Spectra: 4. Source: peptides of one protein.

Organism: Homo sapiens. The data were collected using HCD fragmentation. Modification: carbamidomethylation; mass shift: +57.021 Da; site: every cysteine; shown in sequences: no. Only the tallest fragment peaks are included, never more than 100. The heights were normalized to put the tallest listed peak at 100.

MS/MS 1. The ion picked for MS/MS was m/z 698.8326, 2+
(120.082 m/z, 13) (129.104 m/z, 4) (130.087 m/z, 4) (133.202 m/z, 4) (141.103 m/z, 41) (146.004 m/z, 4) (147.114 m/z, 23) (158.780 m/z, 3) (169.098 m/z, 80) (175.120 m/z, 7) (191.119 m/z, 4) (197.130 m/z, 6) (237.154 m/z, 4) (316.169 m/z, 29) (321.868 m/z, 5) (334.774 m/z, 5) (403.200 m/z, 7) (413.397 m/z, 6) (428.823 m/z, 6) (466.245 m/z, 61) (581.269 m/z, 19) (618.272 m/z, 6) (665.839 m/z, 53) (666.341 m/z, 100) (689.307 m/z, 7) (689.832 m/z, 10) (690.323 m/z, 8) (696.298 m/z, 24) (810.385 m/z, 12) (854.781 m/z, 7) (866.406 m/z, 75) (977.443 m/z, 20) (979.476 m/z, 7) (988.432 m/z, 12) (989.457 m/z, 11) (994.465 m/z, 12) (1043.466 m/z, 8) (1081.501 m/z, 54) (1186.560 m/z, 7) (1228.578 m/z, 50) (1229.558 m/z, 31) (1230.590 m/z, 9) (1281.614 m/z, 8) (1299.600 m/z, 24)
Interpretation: PAFSQGLDDYGAR
Probability: 0.99
Lower-ranked matches: none in contention
Peak assignments: b2 169.098 | y8 866.406 | y4 466.245 | y10 1081.501 | y11 1228.578 | a2 141.103 | b3 316.169 | y6 696.298 | y12 1299.600 | y9-NH3 977.443 | y5 581.269 | immonium F 120.082 | y9 994.465 | prec-H2O^2 689.832 | prec-NH3^2 690.323 | y1 175.120 | b4 403.200

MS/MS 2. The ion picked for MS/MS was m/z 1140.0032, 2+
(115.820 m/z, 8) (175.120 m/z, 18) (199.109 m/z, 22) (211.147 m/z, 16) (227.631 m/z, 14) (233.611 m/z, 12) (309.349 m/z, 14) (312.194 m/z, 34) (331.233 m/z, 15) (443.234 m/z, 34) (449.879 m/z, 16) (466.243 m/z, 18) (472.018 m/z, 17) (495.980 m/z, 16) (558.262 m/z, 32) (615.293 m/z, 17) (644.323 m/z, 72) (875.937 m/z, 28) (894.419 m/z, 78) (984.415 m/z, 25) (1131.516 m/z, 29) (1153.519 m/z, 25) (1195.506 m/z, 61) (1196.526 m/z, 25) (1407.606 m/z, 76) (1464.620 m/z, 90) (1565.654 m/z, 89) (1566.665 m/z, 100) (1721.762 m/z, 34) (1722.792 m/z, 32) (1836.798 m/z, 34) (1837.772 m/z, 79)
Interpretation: TPIMN[Deamidated]GVTGPDGEDYSPWADR
Probability: 0.90
Lower-ranked matches: none in contention
Peak assignments: y14 M+1 1566.665 | y13 1464.620 | y14 1565.654 | y7 894.419 | y12 1407.606 | y5 644.323 | y10 1195.506 | b3 312.194 | y17 1836.798 | b4 443.234 | y16 1721.762 | b5 558.262 | prec-NH3^2 1131.516 | y18^2 984.415 | b2 199.109 | y1 175.120 | b6 615.293 | PI internal 211.147

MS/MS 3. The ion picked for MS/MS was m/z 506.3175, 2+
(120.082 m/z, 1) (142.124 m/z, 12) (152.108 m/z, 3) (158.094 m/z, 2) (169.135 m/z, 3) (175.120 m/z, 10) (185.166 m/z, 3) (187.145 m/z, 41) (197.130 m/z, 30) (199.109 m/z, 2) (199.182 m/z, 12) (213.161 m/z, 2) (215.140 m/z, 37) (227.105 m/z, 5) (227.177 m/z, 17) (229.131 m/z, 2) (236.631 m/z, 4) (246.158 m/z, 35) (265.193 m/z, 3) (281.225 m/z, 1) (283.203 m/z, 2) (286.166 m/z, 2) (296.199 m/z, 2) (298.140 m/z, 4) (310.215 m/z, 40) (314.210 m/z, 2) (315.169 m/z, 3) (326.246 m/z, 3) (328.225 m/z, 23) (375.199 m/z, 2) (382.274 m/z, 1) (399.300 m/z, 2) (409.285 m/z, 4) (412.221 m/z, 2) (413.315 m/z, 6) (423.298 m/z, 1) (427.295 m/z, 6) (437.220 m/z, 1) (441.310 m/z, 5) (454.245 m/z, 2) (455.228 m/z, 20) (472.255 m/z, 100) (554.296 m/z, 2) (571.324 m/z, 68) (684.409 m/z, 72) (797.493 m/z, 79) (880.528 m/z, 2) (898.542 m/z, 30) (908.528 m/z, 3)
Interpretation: ITLLVPEAR
Probability: 0.99
Lower-ranked matches: none in contention
Peak assignments: y4 472.255 | y7 797.493 | y6 684.409 | y5 571.324 | a2 187.145 | b3-H2O 310.215 | b2 215.140 | y2 246.158 | y8 898.542 | b2-H2O 197.130 | b3 328.225 | y4-NH3 455.228 | LL internal 227.177 | LL-CO internal 199.182 | y1 175.120 | TLLV internal 427.295 | a4 413.315 | b4 441.310 | PE internal 227.105 | y4^2 236.631 | PEA internal 298.140 | LV-CO internal 185.166 | LLV internal 326.246 | y5-NH3 554.296 | LV internal 213.161 | y2-NH3 229.131 | y3 375.199 | y5^2 286.166 | y8-H2O 880.528 | PE-CO internal 199.109 | y4-H2O 454.245 | y1-NH3 158.094 | b4-H2O 423.298

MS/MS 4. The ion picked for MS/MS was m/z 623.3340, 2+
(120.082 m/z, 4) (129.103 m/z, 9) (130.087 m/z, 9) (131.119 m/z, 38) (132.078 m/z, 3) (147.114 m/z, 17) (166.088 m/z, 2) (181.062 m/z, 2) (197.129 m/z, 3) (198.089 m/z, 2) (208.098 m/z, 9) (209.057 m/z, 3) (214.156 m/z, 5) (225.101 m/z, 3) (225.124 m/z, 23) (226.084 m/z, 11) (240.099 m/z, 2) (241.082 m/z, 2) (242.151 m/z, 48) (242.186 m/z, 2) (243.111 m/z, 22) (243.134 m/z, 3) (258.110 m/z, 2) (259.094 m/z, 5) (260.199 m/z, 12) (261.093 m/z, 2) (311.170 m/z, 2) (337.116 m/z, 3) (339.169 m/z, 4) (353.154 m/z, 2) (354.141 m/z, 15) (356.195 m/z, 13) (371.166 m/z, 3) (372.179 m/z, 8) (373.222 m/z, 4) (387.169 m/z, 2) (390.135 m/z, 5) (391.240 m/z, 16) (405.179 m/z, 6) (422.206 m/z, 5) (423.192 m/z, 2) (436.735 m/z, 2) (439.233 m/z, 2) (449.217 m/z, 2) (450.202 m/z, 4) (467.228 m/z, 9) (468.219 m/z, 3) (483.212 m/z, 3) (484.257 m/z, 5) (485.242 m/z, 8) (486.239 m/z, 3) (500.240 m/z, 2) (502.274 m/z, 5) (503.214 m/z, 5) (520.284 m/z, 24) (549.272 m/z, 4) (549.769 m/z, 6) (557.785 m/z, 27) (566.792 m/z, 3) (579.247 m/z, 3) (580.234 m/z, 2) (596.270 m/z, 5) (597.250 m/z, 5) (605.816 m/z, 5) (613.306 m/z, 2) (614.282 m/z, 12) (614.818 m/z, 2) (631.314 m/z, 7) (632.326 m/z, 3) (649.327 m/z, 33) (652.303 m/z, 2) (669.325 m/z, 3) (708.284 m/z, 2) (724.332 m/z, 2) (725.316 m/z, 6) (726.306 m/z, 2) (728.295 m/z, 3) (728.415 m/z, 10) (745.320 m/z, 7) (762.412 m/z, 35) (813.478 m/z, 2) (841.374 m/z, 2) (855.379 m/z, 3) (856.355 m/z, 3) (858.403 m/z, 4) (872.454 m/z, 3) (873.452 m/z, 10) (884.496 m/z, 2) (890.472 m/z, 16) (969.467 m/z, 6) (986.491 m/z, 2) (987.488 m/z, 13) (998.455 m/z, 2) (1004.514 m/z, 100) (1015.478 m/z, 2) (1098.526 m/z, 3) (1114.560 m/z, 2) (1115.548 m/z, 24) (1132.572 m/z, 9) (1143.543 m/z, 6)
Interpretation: IQNQLEEMLK
Probability: 0.99
Lower-ranked matches: none in contention
Peak assignments: y8 1004.514 | b2 242.151 | y6 762.412 | y5 649.327 | y9-H2O^2 557.785 | y4 520.284 | y9-NH3 1115.548 | b2-NH3 225.124 | QN internal 243.111 | y1 147.114 | y3 391.240 | y7 890.472 | b3 356.195 | y8-NH3 987.488 | y2 260.199 | y7-NH3 873.452 | y9 1132.572 | b4-NH3 467.228 | y1-NH3 130.087 | y1-H2O 129.103 | NQLE internal 485.242 | LEE internal 372.179 | y5-H2O 631.314 | a2 214.156 | y4-H2O 502.274 | EEM internal 390.135 | EE internal 259.094 | b4 484.257 | b3-NH3 339.169 | y9^2 566.792 | y7-H2O 872.454 | LE internal 243.134 | prec-NH3^2 614.818 | y2-H2O 242.186 | y7-H2O^2 436.735 | EE-H2O internal 241.082 | EM internal 261.093 | QLEE internal 500.240 | y9-H2O 1114.560

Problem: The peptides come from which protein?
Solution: BAR/IMD domain-containing adapter protein 2 (BAIAP2, Q9UQB8).

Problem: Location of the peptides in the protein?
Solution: IQNQLEEMLK (86-95), TPIMNGVTGPDGEDYSPWADR (296-316), ITLLVPEAR (402-410), PAFSQGLDDYGAR (496-508).

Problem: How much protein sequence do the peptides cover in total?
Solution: Covered residues: 53/552 (10%).